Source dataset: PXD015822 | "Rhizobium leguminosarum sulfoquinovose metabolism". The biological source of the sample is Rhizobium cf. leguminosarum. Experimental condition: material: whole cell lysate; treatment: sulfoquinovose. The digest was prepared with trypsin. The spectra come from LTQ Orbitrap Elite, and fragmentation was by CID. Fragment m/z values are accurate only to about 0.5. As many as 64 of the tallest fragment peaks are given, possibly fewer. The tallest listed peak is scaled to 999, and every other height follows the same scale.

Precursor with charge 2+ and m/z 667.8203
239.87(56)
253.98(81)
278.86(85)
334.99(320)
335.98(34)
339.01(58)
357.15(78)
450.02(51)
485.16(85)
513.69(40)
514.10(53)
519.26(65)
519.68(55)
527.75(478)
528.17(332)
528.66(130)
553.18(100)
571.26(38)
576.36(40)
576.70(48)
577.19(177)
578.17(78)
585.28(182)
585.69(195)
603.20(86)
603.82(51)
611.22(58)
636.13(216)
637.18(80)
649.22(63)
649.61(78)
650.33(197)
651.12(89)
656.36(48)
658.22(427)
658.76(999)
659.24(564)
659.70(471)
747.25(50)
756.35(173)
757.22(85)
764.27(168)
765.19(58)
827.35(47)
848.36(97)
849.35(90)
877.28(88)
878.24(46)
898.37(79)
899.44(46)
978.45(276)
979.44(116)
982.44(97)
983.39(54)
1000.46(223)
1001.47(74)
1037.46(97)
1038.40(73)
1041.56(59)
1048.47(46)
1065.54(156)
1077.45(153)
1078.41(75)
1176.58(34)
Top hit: EKVTLQGEDC(cam)R
Confidence: 0.99
Lower-ranked matches: -
Modified residues: carbamidomethylation on C10; Chemical formula: C53H91N17O21S; Calculated mass: 1333.6296 Da; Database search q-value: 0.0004; Measured neutral mass: 1333.626 Da
Ion assignments: y2 = 334.99 | y3 = 450.02 | y5 = 636.13 | y6 = 764.27 | y7 = 877.28 | y8 = 978.45 | y9 = 1077.45 | y10++ = 603.20 | b3 = 357.15 | b5 = 571.26 | b7 = 756.35 | b9 = 1000.46 | y6-NH3 = 747.25 | b9-H2O = 982.44 | prec-H2O++ = 658.76 | y5 M+1 = 637.18 | b7 M+1 = 757.22 | y6 M+1 = 765.19 | y7 M+1 = 878.24 | y8 M+1 = 979.44 | b9 M+1 = 1001.47 | y9 M+1 = 1078.41